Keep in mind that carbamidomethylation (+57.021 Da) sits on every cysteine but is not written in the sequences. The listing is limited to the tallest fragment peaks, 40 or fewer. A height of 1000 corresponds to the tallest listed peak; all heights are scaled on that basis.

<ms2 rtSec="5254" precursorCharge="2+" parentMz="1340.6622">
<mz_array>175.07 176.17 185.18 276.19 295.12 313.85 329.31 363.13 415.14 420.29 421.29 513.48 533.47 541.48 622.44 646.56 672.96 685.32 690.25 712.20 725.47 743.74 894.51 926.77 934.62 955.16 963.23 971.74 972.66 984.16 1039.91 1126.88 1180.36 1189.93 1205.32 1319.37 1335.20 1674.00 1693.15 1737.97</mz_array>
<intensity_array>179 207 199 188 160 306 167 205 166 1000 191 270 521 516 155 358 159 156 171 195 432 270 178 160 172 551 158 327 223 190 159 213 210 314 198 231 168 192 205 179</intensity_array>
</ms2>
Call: TGEATVLAAEGQFTDAM(ox)PEVLIGSTR
Certainty: fairly confident
Elemental formula: C114H186N30O42S; Error: +1.4 ppm; Share of listed intensity explained: 46%; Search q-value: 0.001; Measured neutral mass: 2679.310 Da; Order taken from the database: T1-A8, A9-E10, G11-D15, A16-M17, P18-V20
Fragment matches: y1+ 175.07; y2+ 276.19; y3+ 363.13; y4+ 420.29; y4+ 13C 421.29; y5+ 533.47; b6-H2O+ 541.48; y6+ 646.56; b8-H2O+ 725.47; b8+ 743.74; y9+ 971.74; y11+ 1189.93; y16+ 1737.97

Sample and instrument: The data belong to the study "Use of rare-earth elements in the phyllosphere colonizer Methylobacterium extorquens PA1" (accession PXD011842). The sample comes from Methylorubrum extorquens PA1. The sample: strain: PA1; material: bacterial cells. Enzyme: trypsin. Recorded with HCD fragmentation (instrument: Orbitrap Fusion). MS2 resolution: low (0.5 m/z tolerance).